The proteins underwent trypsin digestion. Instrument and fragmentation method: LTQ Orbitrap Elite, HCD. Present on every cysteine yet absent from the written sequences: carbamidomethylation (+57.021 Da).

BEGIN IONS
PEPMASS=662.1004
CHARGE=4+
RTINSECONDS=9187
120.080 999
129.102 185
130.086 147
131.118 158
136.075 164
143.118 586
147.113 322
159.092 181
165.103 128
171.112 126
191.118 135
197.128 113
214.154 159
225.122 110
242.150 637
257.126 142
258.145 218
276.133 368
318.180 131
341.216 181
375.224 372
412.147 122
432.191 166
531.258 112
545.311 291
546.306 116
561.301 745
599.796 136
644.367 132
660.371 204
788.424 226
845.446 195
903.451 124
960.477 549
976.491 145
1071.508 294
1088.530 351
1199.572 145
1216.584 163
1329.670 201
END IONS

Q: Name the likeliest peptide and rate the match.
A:
1. GLFQVVSGGMVLQLQQGDQVWVEK: near certain

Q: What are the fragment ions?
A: 147.11 y1 +K; 375.22 y3 +VE; 561.30 y4 +W; 660.37 y5 +V; 903.45 y7 +DQ; 960.48 y8 +G; 1088.53 y9 +Q; 1216.58 y10 +Q; 1329.67 y11 +L; 171.11 b2 +GL; 318.18 b3 +F; 545.31 b5 +QV; 644.37 b6 +V; 788.42 b8 +SG; 845.45 b9 +G; 976.49 b10 +M; 129.10 y1-18; 130.09 y1-17; 258.15 y2-18; 1071.51 y9-17; 1199.57 y10-17; 599.80 y10-18^2; 143.12 a2; 214.15 int LQ-28; 242.15 int LQ; 276.13 int FQ; 341.22 int VLQ; 120.08 immonium F; 159.09 immonium W

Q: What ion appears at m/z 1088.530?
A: m/z 1088.530 is due to y9, that is, the last 9 residues (QGDQVWVEK), charge 1+.

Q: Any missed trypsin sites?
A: No, none.